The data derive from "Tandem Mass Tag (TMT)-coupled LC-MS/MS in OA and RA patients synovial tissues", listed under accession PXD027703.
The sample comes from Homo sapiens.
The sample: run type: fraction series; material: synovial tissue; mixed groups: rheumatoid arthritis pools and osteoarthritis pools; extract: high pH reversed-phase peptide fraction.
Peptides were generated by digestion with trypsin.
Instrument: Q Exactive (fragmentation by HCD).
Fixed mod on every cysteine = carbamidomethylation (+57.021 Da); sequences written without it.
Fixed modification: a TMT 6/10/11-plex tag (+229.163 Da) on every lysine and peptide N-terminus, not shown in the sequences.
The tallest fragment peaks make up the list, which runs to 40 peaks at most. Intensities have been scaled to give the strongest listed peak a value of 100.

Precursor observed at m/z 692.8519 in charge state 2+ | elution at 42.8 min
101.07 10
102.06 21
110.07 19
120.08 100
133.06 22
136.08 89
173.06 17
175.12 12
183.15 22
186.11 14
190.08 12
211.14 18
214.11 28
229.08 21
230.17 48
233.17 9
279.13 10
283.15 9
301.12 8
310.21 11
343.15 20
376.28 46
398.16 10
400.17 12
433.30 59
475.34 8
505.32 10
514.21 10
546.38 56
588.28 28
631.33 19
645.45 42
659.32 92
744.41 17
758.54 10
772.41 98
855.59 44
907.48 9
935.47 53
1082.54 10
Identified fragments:
m/z 102.06: immonium E
m/z 120.08: immonium F
m/z 133.06: y1
m/z 136.08: immonium Y
m/z 173.06: y2-NH3
m/z 190.08: y2
m/z 230.17: intact tag
m/z 588.28: b3
m/z 631.33: a4
m/z 659.32: b4
m/z 744.41: a5
m/z 772.41: b5
m/z 907.48: a6
m/z 935.47: b6
m/z 1082.54: b7
First choice: DENAIYFLGN (prob. 0.99)
PTMs: only the fixed ones
Formula: C60[13C]4H94N13[15N]O20
Explained intensity: 55%
Taxon: Homo sapiens